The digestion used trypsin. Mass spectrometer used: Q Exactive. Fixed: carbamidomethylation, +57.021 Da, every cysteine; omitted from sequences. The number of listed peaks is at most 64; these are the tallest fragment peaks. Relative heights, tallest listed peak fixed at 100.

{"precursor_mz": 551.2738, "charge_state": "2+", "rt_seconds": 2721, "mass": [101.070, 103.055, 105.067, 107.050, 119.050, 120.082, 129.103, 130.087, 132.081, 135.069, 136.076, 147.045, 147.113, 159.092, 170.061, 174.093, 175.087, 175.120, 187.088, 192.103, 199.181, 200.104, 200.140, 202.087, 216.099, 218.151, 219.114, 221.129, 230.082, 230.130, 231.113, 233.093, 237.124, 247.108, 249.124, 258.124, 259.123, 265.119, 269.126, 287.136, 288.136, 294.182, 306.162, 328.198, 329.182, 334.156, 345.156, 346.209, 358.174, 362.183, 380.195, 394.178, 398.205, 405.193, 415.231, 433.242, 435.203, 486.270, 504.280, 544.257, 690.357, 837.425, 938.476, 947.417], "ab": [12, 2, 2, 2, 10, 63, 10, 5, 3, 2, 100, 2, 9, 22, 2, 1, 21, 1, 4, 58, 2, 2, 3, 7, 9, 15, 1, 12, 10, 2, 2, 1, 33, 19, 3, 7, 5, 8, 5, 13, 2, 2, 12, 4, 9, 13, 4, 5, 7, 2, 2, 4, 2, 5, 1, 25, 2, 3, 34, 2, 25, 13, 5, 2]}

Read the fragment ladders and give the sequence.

The precursor at m/z 551.2738 with charge 2+ has a neutral mass of 1100.533 Da.

y series read C-terminus first; origin at water plus a proton (19.018):
y1 147.113: +128.095 = K
y2 218.151: +71.038 = A
y3 346.209: +128.058 = Q
y4 433.242: +87.033 = S
y5 504.280: +71.038 = A
y6 690.357: +186.077 = W
y7 837.425: +147.068 = F
y8 938.476: +101.051 = T
Going from the last y ion to the whole peptide (MH+): 163.06 = Y

Matched to YTFWASQAK, 1100.529 Da calc.

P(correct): 99%
Fragment ions: 101.070: immonium Q | 120.082: immonium F | 129.103: y1-H2O | 130.087: y1-NH3 | 136.076: immonium Y | 147.113: y1 | 159.092: immonium W | 200.104: int QA | 200.140: y2-H2O | 216.099: int SQ | 218.151: y2 | 221.129: int TF-CO | 230.130: int WA-CO | 231.113: int TF-H2O | 237.124: a2 | 247.108: b2-H2O | 249.124: int TF | 258.124: int WA | 265.119: b2 | 269.126: int ASQ-H2O | 287.136: int ASQ | 306.162: int FW-CO | 328.198: y3-H2O | 329.182: y3-NH3 | 334.156: int FW | 345.156: int WAS | 346.209: y3 | 358.174: int ASQA | 394.178: b3-H2O | 405.193: int FWA | 415.231: y4-H2O | 433.242: y4 | 435.203: int TFW | 486.270: y5-H2O | 504.280: y5 | 690.357: y6 | 837.425: y7 | 938.476: y8